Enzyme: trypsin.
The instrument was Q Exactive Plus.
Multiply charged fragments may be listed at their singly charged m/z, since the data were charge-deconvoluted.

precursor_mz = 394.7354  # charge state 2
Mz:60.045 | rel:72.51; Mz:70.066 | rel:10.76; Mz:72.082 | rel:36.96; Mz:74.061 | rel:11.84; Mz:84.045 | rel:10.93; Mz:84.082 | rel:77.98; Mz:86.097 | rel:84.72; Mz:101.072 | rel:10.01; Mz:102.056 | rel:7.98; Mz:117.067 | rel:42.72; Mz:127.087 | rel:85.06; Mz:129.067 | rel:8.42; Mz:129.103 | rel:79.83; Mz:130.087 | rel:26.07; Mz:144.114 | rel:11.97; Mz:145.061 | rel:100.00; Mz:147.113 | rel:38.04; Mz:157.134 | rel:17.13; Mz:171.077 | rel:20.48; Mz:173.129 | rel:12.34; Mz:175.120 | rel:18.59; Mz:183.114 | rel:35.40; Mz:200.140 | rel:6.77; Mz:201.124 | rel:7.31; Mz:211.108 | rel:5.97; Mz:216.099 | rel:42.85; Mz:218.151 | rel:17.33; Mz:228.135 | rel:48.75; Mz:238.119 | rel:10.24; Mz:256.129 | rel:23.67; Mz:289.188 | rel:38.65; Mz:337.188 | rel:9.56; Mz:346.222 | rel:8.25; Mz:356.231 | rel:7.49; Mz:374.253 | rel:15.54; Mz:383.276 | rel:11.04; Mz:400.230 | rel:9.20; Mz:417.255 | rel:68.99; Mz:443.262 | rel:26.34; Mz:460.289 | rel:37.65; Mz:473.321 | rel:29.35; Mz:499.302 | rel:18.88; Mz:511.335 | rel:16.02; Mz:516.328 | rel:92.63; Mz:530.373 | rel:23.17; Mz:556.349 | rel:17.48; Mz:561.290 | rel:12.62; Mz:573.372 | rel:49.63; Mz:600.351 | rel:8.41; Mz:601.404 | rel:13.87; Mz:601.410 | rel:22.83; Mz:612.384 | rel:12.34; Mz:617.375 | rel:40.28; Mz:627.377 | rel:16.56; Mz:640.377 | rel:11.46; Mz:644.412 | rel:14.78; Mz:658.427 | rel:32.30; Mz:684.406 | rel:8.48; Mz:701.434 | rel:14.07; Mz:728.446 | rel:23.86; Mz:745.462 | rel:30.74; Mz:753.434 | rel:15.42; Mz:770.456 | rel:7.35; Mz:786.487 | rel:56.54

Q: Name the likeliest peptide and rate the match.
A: SGAIK(carb)AAK, probability 90%

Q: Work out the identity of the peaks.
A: 145.06: b2 | 86.10: L/I immonium | 129.10: y1-18 | 84.08: K-17 immonium | 60.05: a1 | 573.37: y5 | 216.10: b3 | 117.07: a2 | 289.19: y3 | 147.11: y1 | 460.29: y4 | 443.26: y4-17 | 130.09: y1-17 | 556.35: y5-17 | 218.15: y2 | 644.41: y6 | 701.43: y7 | 684.41: y7-17 | 356.23: internal AIK(carb) | 201.12: y2-17 | 200.14: y2-18

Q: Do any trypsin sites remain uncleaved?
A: No site was missed.

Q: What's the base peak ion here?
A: The ion observed at m/z 145.061 is b2. It represents the first 2 residues (SG), charge 1+.

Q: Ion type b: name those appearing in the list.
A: b2 and b3.